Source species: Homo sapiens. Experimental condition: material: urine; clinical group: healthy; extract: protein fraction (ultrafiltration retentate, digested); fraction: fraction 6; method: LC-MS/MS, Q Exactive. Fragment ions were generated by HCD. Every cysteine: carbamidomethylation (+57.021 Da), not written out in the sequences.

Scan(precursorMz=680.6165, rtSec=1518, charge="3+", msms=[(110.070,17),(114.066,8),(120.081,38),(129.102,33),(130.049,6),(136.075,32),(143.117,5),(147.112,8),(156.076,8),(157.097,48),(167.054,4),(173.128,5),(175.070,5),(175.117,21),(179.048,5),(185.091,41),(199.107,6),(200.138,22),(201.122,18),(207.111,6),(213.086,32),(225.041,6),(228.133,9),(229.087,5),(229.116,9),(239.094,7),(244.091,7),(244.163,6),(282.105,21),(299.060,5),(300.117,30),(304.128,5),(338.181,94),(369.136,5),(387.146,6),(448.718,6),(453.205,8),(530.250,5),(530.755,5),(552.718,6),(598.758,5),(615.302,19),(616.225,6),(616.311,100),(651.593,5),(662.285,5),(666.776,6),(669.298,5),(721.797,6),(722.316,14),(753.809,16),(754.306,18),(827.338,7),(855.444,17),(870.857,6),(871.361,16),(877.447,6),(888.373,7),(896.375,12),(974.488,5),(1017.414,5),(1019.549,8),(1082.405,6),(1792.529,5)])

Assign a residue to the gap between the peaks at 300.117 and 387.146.
The difference is 87.029, which corresponds to serine (S), residue mass 87.032.

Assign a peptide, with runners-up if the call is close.
SPDSFSSLDSEM[Oxidation]CKDYR 99%

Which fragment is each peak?
120.081 Imm-F
136.075 Imm-Y
157.097 a2
173.128 int. SL-CO
175.070 int. SS
175.117 y1
185.091 b2
201.122 int. SL
213.086 int. PD
229.116 int. LD
282.105 b3-H2O
300.117 b3
338.181 y2
369.136 b4-H2O
387.146 b4
453.205 y3
552.718 y8²⁺
666.776 y10²⁺
753.809 y12²⁺
754.306 y12²⁺ isotope
827.338 y13²⁺
870.857 y14²⁺
888.373 y6
1017.414 y7

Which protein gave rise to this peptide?
Serine protease inhibitor Kazal-type 5 (SPINK5, Q9NQ38), residues 981 to 997.

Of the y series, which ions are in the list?
y1, y2, y3, y6, y7, y8, y10, y12, y13 and y14.

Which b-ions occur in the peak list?
b2, b3 and b4.